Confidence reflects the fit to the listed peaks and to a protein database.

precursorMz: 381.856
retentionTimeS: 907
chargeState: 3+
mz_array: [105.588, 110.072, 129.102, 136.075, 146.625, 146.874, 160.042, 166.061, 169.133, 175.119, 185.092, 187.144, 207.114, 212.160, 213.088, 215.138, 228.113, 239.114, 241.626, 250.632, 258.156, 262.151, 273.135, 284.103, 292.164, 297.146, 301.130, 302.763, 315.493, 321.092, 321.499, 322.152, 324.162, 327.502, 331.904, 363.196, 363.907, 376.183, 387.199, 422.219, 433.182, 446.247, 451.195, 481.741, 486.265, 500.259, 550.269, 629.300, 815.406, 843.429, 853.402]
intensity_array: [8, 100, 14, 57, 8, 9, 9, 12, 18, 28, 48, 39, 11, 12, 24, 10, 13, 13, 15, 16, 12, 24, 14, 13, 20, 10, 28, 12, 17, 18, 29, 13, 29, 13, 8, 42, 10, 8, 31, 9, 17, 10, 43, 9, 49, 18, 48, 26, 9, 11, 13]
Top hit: YHTLEHTSR - very high, 99%
Modified residues: none
Monoisotopic mass: 1142.5469 Da
Share of listed intensity explained: 39%
Bonds covered: 7 of 8
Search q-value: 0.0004
Labelled peaks: 175.119: y1, 262.151: y2, 363.196: y3, 500.259: y4, 250.632: y4 2+, 629.300: y5, 843.429: y7, 422.219: y7 2+, 327.502: y8 3+, 301.130: b2, 241.626: y4-H2O 2+, 481.741: y8-H2O 2+, 273.135: a2, 376.183: p-NH3 3+, 110.072: immonium H, 136.075: immonium Y

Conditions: Digestion enzyme: trypsin.